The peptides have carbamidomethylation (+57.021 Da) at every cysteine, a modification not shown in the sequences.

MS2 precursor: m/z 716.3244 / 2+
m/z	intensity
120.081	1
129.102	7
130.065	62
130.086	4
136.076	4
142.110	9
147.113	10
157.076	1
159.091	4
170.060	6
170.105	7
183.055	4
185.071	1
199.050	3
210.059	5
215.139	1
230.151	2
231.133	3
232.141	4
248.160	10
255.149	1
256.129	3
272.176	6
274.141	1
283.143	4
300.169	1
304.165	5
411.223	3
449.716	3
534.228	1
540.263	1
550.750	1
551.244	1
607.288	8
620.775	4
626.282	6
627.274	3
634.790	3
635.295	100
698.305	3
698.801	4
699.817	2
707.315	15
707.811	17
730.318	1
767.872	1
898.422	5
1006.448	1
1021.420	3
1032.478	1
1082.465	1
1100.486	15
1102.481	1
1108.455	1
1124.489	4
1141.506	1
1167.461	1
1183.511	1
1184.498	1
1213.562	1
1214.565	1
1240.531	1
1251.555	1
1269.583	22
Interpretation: W[Dioxidation]ISDSRDEYTK (prob. 0.90)
Modified residues: dioxidation on W1
Elemental formula: C61H90N16O24
Monoisotopic mass: 1430.6314 Da
Bonds covered: 7 of 10
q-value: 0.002
Observed mass: 1430.634 Da
Residues whose order the peaks leave open: S3-D4, S5-D7
Interpreted peaks: y1-H2O (129.10), y1-NH3 (130.09), immonium Y (136.08), y1 (147.11), immonium W (159.09), y2-H2O (230.15), y2-NH3 (231.13), y2 (248.16), a2 (304.17), y3 (411.22), y7 2+ (449.72), y4 (540.26), y9 2+ (550.75), y10 2+ (607.29), precursor-H2O 2+ (707.32), precursor-NH3 2+ (707.81), y7 (898.42), b8 (1021.42), y9-H2O (1082.47), y9 (1100.49), b9-NH3 (1167.46), y10 (1213.56), y10 13C (1214.57)

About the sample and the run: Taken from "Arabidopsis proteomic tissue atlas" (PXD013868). Organism(s): Arabidopsis thaliana. The sample: strain: Columbia-0; genotype: wild type. Protease: trypsin. Tandem mass spectra were obtained on Q Exactive HF by means of HCD fragmentation.